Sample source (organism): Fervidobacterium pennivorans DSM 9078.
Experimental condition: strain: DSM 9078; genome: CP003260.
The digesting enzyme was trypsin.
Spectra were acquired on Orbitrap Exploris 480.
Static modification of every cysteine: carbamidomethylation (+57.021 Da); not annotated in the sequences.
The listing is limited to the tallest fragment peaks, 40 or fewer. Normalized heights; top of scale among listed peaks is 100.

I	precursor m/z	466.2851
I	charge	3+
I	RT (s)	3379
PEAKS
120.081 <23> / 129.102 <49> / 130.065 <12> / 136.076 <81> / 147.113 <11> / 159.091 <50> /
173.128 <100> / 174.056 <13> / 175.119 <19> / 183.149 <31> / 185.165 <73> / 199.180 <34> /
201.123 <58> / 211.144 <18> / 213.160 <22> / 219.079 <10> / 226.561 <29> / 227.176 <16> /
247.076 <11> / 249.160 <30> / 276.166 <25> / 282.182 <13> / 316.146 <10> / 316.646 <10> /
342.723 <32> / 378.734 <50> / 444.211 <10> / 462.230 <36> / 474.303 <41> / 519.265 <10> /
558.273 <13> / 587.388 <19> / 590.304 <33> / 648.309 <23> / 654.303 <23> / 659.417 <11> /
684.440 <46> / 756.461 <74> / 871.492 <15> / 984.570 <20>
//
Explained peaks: 147.11 y1 +K, 756.46 y7, 378.73 y7^2+, 871.49 y8 +D, 984.57 y9 +L, 213.16 b2 +IV, 129.10 y1-18, 282.18 b3-18, 185.17 a2
Possible identities:
#1 IVSILDPGVKVEK	high, 99%
Formula: C64H113N15O19
Bonds covered: 5 of 12
Taxon: Fervidobacterium pennivorans
Stretches of unproven order: I1-V2, S3-I4, P7-E12